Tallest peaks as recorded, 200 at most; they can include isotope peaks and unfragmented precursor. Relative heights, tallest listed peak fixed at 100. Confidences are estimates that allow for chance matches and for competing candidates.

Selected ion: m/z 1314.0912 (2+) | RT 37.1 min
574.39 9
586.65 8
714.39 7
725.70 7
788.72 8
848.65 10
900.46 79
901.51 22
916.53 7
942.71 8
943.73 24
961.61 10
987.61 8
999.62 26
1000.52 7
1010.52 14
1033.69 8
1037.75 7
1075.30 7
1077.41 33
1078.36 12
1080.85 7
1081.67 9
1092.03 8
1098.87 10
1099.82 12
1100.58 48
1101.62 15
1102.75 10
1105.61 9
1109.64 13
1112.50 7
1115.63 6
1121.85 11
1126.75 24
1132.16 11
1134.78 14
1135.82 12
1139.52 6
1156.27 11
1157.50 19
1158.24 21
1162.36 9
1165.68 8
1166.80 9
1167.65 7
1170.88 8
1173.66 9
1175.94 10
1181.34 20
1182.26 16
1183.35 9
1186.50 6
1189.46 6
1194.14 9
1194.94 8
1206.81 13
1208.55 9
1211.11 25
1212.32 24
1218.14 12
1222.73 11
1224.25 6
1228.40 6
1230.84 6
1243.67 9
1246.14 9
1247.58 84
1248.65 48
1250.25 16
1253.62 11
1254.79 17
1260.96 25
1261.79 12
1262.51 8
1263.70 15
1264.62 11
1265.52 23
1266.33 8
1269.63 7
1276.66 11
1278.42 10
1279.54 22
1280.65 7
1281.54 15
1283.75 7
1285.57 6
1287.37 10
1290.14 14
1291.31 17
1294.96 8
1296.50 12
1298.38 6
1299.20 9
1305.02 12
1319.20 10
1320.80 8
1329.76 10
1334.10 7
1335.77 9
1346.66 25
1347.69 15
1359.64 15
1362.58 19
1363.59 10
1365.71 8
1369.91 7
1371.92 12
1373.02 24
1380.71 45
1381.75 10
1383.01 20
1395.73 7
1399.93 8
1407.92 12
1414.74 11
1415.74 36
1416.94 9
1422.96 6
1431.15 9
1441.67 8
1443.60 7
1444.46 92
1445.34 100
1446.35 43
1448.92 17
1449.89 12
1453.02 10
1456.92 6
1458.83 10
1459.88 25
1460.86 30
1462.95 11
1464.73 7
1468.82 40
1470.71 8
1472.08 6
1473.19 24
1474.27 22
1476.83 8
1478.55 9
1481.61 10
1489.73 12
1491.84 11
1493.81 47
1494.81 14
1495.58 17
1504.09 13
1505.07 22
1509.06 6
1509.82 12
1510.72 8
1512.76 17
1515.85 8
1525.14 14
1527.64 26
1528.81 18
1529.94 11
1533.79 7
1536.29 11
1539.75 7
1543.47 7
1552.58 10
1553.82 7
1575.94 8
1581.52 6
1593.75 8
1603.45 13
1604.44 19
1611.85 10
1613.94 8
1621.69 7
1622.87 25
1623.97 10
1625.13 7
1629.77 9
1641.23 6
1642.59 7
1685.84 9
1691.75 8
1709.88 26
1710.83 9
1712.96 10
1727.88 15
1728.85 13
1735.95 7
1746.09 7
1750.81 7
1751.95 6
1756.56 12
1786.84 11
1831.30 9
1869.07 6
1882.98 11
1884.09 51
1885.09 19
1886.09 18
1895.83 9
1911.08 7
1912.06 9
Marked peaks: 714.39: y5, 900.46: y7, 999.62: y8, 1100.58: y9, 1247.58: y10, 1346.66: y11, 1493.81: y12, 1622.87: y13, 1750.81: y15, 1911.08: y16, 1077.41: y18^2, 1281.54: b11, 1380.71: b12, 1527.64: b13, 1727.88: b15, 916.53: b8-H2O, 1362.58: b12-H2O, 1709.88: b15-H2O, 1895.83: b17-H2O, 574.39: a5, 901.51: y7 13C, 1000.52: y8 13C, 1101.62: y9 13C, 1248.65: y10 13C, 1347.69: y11 13C, 1381.75: b12 13C, 1494.81: y12 13C, 1528.81: b13 13C, 1623.97: y13 13C, 1728.85: b15 13C, 1751.95: y15 13C, 1912.06: y16 13C
Ranked matches:
- TLVC(+57.02)QDC(+57.02)GAEFVFTVGEQEFYK [99%]
Molecular formula: C117H171N27O38S2
Monoisotopic mass: 2626.1720 Da
Intensity explained: 26%
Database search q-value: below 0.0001

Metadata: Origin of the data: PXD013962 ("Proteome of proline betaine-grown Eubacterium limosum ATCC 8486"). Sample source (organism): Eubacterium limosum. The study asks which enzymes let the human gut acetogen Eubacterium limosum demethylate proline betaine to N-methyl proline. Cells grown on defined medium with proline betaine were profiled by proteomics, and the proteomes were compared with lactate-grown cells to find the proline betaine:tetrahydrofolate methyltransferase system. Sample conditions: strain: ATCC 8486; material: cells; medium: defined medium with 50 mM proline betaine; treatment: growth substrate proline betaine. Peptides were generated by digestion with trypsin. Source instrument: Orbitrap Fusion. Expect fragment mass errors of up to 0.5 m/z.